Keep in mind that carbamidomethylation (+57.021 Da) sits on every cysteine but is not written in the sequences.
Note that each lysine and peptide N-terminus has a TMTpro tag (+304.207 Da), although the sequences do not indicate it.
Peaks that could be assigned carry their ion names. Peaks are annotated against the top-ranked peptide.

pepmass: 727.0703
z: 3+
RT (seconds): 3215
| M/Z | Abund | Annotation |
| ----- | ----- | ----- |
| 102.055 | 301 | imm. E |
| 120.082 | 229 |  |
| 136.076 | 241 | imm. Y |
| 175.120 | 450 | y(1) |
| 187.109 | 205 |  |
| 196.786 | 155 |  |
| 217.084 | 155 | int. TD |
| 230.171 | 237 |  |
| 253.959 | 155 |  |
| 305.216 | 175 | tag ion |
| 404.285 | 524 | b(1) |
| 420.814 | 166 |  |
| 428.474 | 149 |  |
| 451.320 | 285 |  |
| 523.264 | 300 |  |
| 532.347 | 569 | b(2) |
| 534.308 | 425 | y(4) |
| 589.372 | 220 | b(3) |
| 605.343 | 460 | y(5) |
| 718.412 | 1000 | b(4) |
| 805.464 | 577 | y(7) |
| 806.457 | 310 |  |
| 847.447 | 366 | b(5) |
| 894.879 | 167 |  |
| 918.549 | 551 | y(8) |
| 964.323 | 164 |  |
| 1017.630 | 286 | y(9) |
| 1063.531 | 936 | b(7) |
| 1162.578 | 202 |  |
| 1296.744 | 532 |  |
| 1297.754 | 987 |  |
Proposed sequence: VQGEETDVVLSLAPYVR, probability 99%
Mods: only the fixed ones
Mass error: +1.6 ppm
Share of listed intensity explained: 63%
Backbone bonds with an ion: 12 of 16
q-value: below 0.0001
Protein: Neural cell adhesion molecule L1-like protein (Chl1, P70232)
Residues: 665-681
Taxon: Mus musculus
Residues whose order the peaks leave open: T6-D7, S11-L12, P14-V16

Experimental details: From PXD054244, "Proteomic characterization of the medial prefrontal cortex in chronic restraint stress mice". The sample originates from Mus musculus. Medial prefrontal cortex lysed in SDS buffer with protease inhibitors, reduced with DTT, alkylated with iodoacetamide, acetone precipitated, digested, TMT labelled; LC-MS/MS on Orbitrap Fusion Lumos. Recorded for this sample: material: medial prefrontal cortex. The digestion used trypsin. The peptides were measured on Orbitrap Fusion Lumos.